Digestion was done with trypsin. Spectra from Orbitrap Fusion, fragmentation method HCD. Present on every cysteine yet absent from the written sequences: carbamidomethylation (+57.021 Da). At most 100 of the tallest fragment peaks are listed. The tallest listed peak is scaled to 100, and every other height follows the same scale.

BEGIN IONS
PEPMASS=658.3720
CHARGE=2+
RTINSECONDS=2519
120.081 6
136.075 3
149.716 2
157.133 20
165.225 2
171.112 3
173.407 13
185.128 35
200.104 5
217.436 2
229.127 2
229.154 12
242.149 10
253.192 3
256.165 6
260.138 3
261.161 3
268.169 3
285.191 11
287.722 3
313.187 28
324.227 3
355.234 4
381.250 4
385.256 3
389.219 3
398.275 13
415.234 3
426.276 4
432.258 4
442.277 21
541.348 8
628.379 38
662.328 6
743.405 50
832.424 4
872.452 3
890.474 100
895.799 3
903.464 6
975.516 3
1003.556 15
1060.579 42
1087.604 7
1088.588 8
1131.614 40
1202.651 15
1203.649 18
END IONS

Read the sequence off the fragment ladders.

The precursor appears at m/z 658.3720 with charge 2+; its neutral mass is 1314.729 Da.

Beginning at water plus a proton (19.018), read the y ions from the C-terminus:
y2 229.154: +210.136 = a gap consistent with L/I + P
y3 385.256: +156.102 = R
y4 442.277: +57.021 = G
y5 541.348: +99.071 = V
y6 628.379: +87.031 = S
y7 743.405: +115.026 = D
y8 890.474: +147.069 = F
y9 1003.556: +113.082 = L/I
y10 1060.579: +57.023 = G
y11 1131.614: +71.035 = A
y12 1202.651: +71.037 = A
Remainder from the last y ion to MH+: 113.09 = L/I

b series, read from the N-terminus, beginning at a proton (1.007):
b2 185.128: +184.121 = a gap consistent with A + L/I
b3 256.165: +71.037 = A
b4 313.187: +57.022 = G
b5 426.276: +113.089 = L/I

What the steps support is LAAGLFDSVGR{210.136}; they leave the rest open. Each L may be isoleucine.

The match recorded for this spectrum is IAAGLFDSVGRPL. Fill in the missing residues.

The gap of 210.136 is PL, calculated 210.137.
Whole peptide: calculated 1314.730 Da, measured 1314.729.

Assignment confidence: confident, 99%
Ion assignments:
229.15,y2 +PL
385.26,y3 +R
442.28,y4 +G
541.35,y5 +V
628.38,y6 +S
743.41,y7 +D
890.47,y8 +F
1003.56,y9 +L
1060.58,y10 +G
1131.61,y11 +A
1202.65,y12 +A
185.13,b2 +IA
256.17,b3 +A
313.19,b4 +G
426.28,b5 +L
157.13,a2
285.19,a4
398.28,a5
171.11,int(GL)
200.10,int(AAG)
242.15,int(AGL)
261.16,int(LF)
389.22,int(AGLF)
120.08,Imm-F
1203.65,y12 iso1